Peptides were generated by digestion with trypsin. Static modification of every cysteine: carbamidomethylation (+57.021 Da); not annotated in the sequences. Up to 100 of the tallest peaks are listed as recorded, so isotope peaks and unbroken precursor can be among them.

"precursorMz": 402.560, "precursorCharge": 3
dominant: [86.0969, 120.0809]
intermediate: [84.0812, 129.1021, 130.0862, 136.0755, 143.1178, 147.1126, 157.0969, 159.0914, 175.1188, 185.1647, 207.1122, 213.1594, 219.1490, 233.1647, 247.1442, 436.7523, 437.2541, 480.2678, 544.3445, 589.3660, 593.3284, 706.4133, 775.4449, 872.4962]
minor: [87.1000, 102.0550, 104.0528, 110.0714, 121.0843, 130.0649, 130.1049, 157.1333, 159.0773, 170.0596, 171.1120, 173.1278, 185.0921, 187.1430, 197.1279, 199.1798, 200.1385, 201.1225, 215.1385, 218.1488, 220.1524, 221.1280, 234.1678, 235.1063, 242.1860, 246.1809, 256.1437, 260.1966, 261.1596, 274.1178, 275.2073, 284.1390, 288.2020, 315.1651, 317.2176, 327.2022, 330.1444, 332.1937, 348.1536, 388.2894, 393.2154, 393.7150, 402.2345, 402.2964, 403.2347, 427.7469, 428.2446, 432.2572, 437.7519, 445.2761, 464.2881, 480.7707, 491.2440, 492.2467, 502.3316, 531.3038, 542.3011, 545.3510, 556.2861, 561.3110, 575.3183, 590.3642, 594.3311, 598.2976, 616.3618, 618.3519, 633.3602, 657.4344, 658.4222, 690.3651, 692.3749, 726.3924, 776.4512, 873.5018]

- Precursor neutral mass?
  Result 1204.658 Da; calc: (m/z − 1.00728) × 3.

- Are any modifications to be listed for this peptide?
  No, there is none to report.

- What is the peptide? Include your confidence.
  VFSPWSNLKK [0.99]

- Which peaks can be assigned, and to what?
  84.08	imm. K-NH3
86.10	imm. L/I
87.10	imm. L/I iso1
120.08	imm. F
121.08	imm. F iso1
129.10	y1-H2O
130.09	y1-NH3
130.10	y1-H2O iso1
147.11	y1
157.10	int(SP-CO)
159.09	imm. W
185.09	int(SP)
207.11	int(FS-CO)
219.15	a2
220.15	a2 iso1
235.11	int(FS)
242.19	int(LK)
247.14	b2
256.14	int(PW-CO)
274.12	int(WS)
275.21	y2
284.14	int(PW)
315.17	int(SNL)
388.29	y3
427.75	y7-H2O(2+)
428.24	y7-H2O(2+) iso1
436.75	y7(2+)
437.25	y7(2+) iso1
437.75	y7(2+) iso2
480.27	y8(2+)
480.77	y8(2+) iso1
502.33	y4
589.37	y5
590.36	y5 iso1
598.30	int(PWSNL)
726.39	int(PWSNLK)
775.44	y6
776.45	y6 iso1
872.50	y7
873.50	y7 iso1

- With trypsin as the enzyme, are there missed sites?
  1, namely after K9.

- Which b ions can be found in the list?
  b2.